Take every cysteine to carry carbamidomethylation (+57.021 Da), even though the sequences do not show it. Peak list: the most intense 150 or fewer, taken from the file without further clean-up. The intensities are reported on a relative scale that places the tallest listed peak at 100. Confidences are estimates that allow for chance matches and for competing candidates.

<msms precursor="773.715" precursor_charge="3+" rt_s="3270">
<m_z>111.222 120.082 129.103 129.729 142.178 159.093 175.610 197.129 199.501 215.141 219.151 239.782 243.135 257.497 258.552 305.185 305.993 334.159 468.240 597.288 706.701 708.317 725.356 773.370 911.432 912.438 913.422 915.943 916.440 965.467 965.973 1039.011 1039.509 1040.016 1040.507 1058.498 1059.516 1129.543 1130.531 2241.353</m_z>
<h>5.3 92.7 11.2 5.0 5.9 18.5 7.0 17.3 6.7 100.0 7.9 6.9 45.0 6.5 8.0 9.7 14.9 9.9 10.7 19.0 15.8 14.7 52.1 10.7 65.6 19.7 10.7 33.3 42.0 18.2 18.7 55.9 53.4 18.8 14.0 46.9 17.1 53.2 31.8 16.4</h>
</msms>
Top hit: EIFVDEDKTIAFWQEYSAK
Estimated confidence: 0.99
Chemical formula: C108H155N23O34 | Share of listed intensity explained: 81% | Bonds covered: 10 of 18 | Taxon: Homo sapiens | Observed mass: 2318.123 Da | Residues whose order the peaks leave open: E1-I2, D5-I10, S17-K19
Peak annotations: 120.082 is imm(F); 129.103 is y1-H2O; 159.093 is imm(W); 215.141 is a2; 243.135 is b2; 305.185 is y3; 334.159 is int(FW); 468.240 is y4; 597.288 is y5; 708.317 is y6-NH3; 725.356 is y6; 911.432 is y7; 912.438 is y7+i; 915.943 is y15^2; 916.440 is y15^2+i; 965.467 is y16^2; 965.973 is y16^2+i; 1039.011 is y17^2; 1039.509 is y17^2+i; 1040.016 is y17^2+2i; 1058.498 is y8; 1059.516 is b9-H2O; 1129.543 is y9

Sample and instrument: Biological source: Homo sapiens. Cleaved with trypsin. Fragmentation type: HCD.